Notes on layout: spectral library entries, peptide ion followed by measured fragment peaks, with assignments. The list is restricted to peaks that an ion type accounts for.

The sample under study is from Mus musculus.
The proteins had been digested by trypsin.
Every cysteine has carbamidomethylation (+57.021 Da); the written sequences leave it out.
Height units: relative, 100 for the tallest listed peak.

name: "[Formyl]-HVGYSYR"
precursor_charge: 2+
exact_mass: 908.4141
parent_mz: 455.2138
mz: [166.061,645.298,110.072,744.366,446.208,175.119,136.076,237.134,265.129,138.066,223.108,588.278,322.151,158.092,321.155,425.210,247.117,408.187,628.276,251.101,338.182]
intensity: [100,98,98,32,25,24,22,19,12,11,9,8,7,6,6,5,4,4,3,3,3]
ion: ["b1","y5","imm(H)","y6","precursor-H2O++","y1","imm(Y)","a2","b2","a1","int YS-CO","y4","b3","y1-NH3","y2-NH3","y3","b2-H2O","y3-NH3","y5-NH3","int YS","y2"]
Estimated probability: 0.90